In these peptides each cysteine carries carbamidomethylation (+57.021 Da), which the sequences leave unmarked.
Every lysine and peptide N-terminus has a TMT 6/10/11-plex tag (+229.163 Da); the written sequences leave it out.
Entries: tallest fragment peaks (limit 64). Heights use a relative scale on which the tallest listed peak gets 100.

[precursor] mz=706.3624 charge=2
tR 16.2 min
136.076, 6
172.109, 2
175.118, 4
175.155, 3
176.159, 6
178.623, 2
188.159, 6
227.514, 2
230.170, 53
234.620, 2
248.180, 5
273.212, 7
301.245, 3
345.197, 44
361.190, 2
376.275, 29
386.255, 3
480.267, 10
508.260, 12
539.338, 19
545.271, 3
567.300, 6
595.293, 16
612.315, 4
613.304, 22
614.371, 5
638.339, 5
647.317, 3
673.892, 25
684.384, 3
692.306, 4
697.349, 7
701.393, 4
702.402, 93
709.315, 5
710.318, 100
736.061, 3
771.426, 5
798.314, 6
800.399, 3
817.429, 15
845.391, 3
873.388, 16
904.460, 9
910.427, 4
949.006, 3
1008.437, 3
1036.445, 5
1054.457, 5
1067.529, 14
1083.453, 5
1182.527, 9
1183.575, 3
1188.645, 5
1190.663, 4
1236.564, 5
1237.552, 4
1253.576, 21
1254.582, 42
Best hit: DYSN[Deamidated]YYK
Confidence in the match: 99%
PTMs: deamidation on N4
Molecular formula: C60[13C]8H96N10[15N]2O20
Calculated mass: 1410.7073 Da
Cleavages seen: 6 of 6
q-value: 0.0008
Observed mass: 1410.710 Da
Peak annotations: 710.318 -> b4, 702.402 -> y3, 230.170 -> tag ion, 345.197 -> b1, 376.275 -> y1, 539.338 -> y2, 873.388 -> b5, 595.293 -> b3, 817.429 -> y4, 1067.529 -> y6, 508.260 -> b2, 480.267 -> a2, 904.460 -> y5, 697.349 -> p-H2O(2+), 567.300 -> a3, 136.076 -> imm Y, 1036.445 -> b6, 692.306 -> b4-H2O, 800.399 -> y4-NH3, 845.391 -> a5

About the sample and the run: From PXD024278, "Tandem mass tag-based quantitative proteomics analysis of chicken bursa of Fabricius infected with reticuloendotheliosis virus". Organism: Gallus gallus. Experimental condition: strain: specific-pathogen-free chicken; material: bursa of Fabricius; fraction: 5. Proteins were cut into peptides with trypsin. Instrument and fragmentation method: Q Exactive Plus, HCD.